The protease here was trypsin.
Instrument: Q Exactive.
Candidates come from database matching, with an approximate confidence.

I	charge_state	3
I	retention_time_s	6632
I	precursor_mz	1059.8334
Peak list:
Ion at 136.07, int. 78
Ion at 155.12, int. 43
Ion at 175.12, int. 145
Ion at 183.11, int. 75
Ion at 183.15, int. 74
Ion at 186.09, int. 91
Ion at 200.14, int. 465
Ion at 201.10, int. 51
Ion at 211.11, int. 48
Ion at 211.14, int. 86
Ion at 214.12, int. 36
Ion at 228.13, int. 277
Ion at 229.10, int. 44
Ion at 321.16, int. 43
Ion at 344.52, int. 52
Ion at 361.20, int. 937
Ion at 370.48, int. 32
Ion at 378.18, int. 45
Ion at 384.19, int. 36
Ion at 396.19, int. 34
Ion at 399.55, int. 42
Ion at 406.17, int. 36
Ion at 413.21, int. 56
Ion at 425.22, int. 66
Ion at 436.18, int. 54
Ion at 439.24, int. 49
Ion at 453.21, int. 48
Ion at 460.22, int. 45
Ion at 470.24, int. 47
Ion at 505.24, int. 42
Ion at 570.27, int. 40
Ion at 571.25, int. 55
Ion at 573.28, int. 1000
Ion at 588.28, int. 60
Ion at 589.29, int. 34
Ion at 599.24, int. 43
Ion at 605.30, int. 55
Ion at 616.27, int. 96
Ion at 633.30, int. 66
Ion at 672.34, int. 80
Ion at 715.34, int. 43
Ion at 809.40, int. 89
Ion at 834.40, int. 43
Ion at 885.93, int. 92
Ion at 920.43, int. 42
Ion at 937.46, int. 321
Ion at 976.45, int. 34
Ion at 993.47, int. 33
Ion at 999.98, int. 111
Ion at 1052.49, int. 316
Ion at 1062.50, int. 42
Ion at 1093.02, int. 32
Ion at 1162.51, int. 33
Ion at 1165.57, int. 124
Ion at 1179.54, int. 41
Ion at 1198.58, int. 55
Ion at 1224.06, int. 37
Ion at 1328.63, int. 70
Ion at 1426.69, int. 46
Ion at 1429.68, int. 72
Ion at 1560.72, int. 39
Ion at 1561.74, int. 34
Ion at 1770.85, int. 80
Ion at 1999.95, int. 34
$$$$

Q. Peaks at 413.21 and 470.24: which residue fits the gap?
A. gap=57.03; residue=glycine (G); residue mass=57.02

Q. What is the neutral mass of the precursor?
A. By the relation M = (m/z − 1.00728) × 3, M is 3176.478 Da.

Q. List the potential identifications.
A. NLGQGYVNFGEPMPLMTYLN(deam)QHVPDWR
Confidence in the match: 99%

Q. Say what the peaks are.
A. 175.12 y1, 361.20 y2, 573.28 y4, 672.34 y5, 809.40 y6, 937.46 y7, 1052.49 y8, 1165.57 y9, 1328.63 y10, 1429.68 y11, 715.34 y11(2+), 1560.72 y12, 1770.85 y14, 885.93 y14(2+), 999.98 y16(2+), 1093.02 y18(2+), 228.13 b2, 413.21 b4, 470.24 b5, 633.30 b6, 993.47 b9, 1179.54 b11, 920.43 y7-17, 211.11 b2-17, 396.19 b4-17, 453.21 b5-17, 616.27 b6-17, 976.45 b9-17, 1162.51 b11-17, 200.14 a2, 605.30 a6, 183.15 int PL-28, 186.09 int GQ, 201.10 int PM-28, 211.14 int PL, 214.12 int VN, 229.10 int PM, 406.17 int GQGY, 439.24 int PMPL, 136.07 imm(Y)